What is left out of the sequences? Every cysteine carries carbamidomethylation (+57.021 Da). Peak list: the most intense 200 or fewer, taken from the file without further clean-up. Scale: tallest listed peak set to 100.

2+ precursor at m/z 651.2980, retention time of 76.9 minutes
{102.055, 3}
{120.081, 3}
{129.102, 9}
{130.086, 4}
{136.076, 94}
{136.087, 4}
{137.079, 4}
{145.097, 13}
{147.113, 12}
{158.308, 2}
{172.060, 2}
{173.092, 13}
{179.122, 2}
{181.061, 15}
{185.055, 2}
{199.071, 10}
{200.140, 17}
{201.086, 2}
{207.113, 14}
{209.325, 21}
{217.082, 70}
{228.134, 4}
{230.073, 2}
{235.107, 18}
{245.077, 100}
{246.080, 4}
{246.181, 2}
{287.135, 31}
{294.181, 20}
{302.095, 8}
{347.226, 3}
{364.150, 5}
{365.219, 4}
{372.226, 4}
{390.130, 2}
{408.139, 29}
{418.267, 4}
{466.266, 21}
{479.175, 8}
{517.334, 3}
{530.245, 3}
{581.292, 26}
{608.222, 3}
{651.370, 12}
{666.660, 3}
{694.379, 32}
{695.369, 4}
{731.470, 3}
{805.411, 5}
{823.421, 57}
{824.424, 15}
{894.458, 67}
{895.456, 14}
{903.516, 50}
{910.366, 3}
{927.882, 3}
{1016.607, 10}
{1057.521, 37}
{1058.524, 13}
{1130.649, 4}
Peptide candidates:
#1 DEYAEIDTAFK | 99%
Modifications: none; Formula: C58H84N12O22; Error: -0.7 ppm; Protein's organism: Liquorilactobacillus hordei; Observed mass: 1300.581 Da
Interpreted peaks: 147.113: y1, 294.181: y2, 365.219: y3, 466.266: y4, 581.292: y5, 694.379: y6, 823.421: y7, 894.458: y8, 1057.521: y9, 245.077: b2, 408.139: b3, 479.175: b4, 608.222: b5, 129.102: y1-18, 130.086: y1-17, 805.411: y7-18, 390.130: b3-18, 217.082: a2, 201.086: AE internal, 207.113: YA-28 internal, 235.107: YA internal, 364.150: EYA internal, 102.055: imm. E, 120.081: imm. F, 136.076: imm. Y, 137.079: imm. Y+i, 246.080: b2+i, 824.424: y7+i, 895.456: y8+i, 1058.524: y9+i
Further peaks fit a co-eluting peptide: TANIGDTIVATVK (2+, m/z 651.87): 173.092: b2, 246.181: y2, 287.135: b3, 347.226: y3, 418.267: y4, 517.334: y5, 731.470: y7, 903.516: y9, 1130.649: y11

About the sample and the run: Sample details: organism: Liquorilactobacillus hordei; strain: TMW 1.1822; material: whole culture cells; treatment: none (single culture); time: 10 hour; medium: water kefir medium. Digestion protease: trypsin. Recorded with HCD fragmentation (instrument: Q Exactive HF).